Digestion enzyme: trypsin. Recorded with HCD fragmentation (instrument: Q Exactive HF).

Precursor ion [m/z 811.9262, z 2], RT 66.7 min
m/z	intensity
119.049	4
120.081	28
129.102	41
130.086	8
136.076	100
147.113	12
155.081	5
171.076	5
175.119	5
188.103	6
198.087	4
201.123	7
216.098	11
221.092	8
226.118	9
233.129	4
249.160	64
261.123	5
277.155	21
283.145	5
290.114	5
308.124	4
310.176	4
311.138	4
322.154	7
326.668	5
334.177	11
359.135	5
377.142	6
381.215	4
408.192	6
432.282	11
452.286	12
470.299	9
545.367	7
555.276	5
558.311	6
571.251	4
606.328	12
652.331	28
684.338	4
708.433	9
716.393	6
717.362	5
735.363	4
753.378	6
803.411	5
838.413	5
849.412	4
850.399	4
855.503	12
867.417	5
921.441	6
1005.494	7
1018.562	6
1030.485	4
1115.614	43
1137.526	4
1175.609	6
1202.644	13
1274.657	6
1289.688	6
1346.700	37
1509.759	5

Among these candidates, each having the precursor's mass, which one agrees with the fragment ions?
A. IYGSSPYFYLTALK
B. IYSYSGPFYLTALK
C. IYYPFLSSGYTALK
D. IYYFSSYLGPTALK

A
Looking at matched b and y ions, we get 14 for A, 8 for B, 6 for C and 5 for D.

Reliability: 99%
Ion assignments: F immonium (120.081) | y1-H2O+ (129.102) | y1-NH3+ (130.086) | Y immonium (136.076) | y1+ (147.113) | int(YG) (221.092) | int(PY-CO) (233.129) | a2+ (249.160) | int(PY) (261.123) | b2+ (277.155) | int(YF-CO) (283.145) | int(YGS-H2O) (290.114) | int(YGS) (308.124) | int(YF) (311.138) | b3+ (334.177) | int(PYF) (408.192) | y4+ (432.282) | y5+ (545.367) | y9++ (558.311) | int(PYFYL) (684.338) | y6+ (708.433) | p-NH3++ (803.411) | y7+ (855.503) | y8+ (1018.562) | y9+ (1115.614) | y10+ (1202.644) | y11+ (1289.688) | y12+ (1346.700) | y13+ (1509.759)